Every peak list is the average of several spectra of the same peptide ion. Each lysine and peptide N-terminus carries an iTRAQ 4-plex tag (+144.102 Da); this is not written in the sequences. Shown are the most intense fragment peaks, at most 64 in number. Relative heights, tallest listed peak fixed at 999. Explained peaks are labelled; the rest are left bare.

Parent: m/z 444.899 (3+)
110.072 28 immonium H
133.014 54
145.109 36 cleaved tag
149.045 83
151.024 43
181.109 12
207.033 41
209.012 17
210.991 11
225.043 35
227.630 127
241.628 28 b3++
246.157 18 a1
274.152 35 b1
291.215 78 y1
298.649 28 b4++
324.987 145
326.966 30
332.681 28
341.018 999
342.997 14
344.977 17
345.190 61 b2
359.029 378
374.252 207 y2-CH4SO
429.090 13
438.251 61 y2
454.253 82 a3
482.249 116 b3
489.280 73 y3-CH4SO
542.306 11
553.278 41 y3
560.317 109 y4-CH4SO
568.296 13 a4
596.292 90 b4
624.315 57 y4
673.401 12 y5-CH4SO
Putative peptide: EAHNIADM(ox)K
Confidence: very strong
Alternative assignments: none close
Chemical formula: C50[13C]6H93N15[15N]2O18S; Theoretical neutral mass: 1331.6747 Da; Cleavages seen: 8 of 8

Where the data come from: Species sampled: Plasmodium falciparum. Frag. method: HCD.